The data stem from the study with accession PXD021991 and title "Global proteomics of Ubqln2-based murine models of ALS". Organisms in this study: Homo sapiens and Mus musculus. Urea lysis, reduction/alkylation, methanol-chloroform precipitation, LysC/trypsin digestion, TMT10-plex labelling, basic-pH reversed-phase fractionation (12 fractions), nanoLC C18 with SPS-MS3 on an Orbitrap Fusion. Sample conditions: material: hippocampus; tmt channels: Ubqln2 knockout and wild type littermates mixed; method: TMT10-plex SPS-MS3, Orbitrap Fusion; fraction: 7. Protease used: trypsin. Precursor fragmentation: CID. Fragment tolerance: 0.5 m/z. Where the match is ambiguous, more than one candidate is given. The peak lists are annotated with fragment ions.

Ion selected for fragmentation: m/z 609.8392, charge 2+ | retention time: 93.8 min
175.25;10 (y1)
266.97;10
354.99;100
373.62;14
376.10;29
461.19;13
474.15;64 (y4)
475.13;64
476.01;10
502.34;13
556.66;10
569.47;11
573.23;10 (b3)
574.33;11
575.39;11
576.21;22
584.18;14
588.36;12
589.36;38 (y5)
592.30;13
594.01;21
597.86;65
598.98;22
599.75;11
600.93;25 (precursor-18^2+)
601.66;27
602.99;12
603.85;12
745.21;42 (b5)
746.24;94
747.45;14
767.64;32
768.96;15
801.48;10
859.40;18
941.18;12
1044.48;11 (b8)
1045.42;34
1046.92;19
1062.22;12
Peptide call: (+229.16)-MVLGDIADR
Confidence: 0.60